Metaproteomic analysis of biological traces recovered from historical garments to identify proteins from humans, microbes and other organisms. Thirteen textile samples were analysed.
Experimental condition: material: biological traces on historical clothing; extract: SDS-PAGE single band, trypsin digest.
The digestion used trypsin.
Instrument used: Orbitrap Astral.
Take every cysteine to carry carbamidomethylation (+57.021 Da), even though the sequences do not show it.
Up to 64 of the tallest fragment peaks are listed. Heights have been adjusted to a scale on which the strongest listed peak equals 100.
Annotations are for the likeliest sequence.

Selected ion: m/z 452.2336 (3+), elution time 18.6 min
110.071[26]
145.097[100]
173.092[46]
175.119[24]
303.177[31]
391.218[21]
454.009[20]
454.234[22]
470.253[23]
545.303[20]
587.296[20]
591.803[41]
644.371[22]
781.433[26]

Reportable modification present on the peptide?
No, nothing to report.

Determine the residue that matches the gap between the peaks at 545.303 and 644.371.
Between the peaks lies a gap of 99.068, matching valine (V), for which the residue mass is 99.068.

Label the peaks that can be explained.
175.119  y1 +R
303.177  y2 +Q
545.303  y4 +IE
644.371  y5 +V
781.433  y6 +H
391.218  y6++
470.253  y8++ +SA
591.803  y10++ +GW
173.092  b2 +TA
145.097  a2
110.071  Imm-H

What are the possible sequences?
TAGWSAHVIEQR
Certainty: 99%